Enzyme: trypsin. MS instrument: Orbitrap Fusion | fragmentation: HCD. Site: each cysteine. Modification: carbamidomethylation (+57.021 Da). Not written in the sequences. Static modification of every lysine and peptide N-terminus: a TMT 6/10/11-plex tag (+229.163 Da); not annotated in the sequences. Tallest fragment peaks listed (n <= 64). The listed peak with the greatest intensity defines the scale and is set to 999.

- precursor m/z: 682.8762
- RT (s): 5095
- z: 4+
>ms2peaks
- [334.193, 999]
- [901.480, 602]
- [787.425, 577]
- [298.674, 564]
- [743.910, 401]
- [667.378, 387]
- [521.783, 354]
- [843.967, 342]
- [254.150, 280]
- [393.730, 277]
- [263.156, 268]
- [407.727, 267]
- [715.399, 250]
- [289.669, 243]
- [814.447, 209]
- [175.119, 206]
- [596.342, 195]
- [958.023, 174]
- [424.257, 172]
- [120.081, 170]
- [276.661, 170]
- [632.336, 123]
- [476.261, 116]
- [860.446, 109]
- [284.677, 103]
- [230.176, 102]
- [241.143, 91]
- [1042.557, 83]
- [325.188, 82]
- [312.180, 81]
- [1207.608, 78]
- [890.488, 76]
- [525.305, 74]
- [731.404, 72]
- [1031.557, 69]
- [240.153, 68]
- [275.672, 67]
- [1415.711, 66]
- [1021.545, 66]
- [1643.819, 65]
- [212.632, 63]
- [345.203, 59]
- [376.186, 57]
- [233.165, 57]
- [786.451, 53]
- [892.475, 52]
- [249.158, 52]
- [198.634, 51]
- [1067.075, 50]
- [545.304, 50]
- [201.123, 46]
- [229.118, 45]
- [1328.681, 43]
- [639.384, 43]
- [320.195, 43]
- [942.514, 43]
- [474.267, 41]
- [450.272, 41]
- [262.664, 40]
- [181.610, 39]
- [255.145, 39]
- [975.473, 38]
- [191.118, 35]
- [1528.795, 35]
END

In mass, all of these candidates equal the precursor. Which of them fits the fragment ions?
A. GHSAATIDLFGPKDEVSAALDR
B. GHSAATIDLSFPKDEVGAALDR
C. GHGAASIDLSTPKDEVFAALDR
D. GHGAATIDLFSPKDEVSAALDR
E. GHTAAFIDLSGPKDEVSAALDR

Select E (GHTAAFIDLSGPKDEVSAALDR). Number of matched b and y ions: 11 for A, 5 for B, 8 for C, 13 for D and 27 for E.

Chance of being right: 99%
Fragment matches: 175.119 -> y1 | 474.267 -> y4 | 545.304 -> y5 | 632.336 -> y6 | 731.404 -> y7 | 860.446 -> y8 | 975.473 -> y9 | 715.399 -> y11^2+ | 743.910 -> y12^2+ | 787.425 -> y13^2+ | 843.967 -> y14^2+ | 901.480 -> y15^2+ | 958.023 -> y16^2+ | 1031.557 -> y17^2+ | 1067.075 -> y18^2+ | 424.257 -> b2 | 212.632 -> b2^2+ | 525.305 -> b3 | 263.156 -> b3^2+ | 596.342 -> b4 | 298.674 -> b4^2+ | 667.378 -> b5 | 334.193 -> b5^2+ | 814.447 -> b6 | 407.727 -> b6^2+ | 1042.557 -> b8 | 521.783 -> b8^2+ | 892.475 -> y15-H2O^2+ | 254.150 -> b3-H2O^2+ | 289.669 -> b4-H2O^2+ | 325.188 -> b5-H2O^2+ | 639.384 -> a5 | 786.451 -> a6 | 201.123 -> internal LS | 229.118 -> internal ID | 376.186 -> internal FID | 120.081 -> F immonium